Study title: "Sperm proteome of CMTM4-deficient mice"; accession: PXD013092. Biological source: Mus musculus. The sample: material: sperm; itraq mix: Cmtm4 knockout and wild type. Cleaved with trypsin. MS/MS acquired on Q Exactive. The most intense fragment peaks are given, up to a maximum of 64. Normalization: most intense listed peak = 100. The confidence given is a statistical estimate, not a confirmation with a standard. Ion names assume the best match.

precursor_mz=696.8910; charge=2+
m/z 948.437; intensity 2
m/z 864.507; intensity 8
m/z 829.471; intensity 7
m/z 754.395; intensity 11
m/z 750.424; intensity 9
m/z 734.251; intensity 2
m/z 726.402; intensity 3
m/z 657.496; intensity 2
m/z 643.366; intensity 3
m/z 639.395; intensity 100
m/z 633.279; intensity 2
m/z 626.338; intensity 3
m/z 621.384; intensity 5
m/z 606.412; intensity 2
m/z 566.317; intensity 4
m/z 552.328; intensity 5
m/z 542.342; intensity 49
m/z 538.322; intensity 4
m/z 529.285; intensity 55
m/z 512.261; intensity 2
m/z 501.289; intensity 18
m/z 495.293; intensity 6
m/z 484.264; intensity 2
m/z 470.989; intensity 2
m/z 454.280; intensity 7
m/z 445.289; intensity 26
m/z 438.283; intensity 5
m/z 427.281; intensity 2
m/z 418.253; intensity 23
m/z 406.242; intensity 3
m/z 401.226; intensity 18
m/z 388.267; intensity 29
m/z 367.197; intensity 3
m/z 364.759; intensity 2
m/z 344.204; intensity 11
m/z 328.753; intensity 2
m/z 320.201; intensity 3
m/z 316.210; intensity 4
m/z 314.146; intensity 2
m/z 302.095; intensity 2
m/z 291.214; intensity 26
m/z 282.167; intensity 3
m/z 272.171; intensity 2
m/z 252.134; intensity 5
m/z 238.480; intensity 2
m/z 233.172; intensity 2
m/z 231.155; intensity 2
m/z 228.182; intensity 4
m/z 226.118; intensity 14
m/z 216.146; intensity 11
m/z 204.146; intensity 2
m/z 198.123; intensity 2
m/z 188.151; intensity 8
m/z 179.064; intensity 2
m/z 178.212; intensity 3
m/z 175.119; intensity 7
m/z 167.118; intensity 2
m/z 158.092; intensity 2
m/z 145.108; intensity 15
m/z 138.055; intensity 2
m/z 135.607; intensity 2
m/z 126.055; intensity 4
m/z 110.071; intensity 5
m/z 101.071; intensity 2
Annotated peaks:
ion	m/z
y1 +K(itraq4)	291.214
y2 +P	388.267
y3 +G	445.289
y4 +P	542.342
y5 +P	639.395
y5(2+)	320.201
y7 +PQ	864.507
b1 +(itraq4)-A	216.146
b2 +Q	344.204
b3 +G	401.226
b4 +Q	529.285
b5 +P	626.338
b6 +Q	754.395
y3-H2O	427.281
y6-NH3	750.424
b4-NH3	512.261
a1	188.151
a2	316.210
a4	501.289
a6	726.402
internal QP-CO	198.123
internal QP	226.118
internal PPG	252.134
internal QGQ	314.146
imm(Q)	101.071
whole tag	145.108
Rank 1: (itraq4)-AQGQPQPPGPK(itraq4) - very likely
Calculated monoisotopic mass: 1391.7765 Da
Mass error: -6.5 ppm
Matched intensity: 76%
Backbone bonds with an ion: 10 of 10
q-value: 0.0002
Protein match: Coiled coil domain containing 200 (Ccdc200, A0A1B0GSX1)
Residues: 84-94
Species: Mus musculus
Measured neutral mass: 1391.767 Da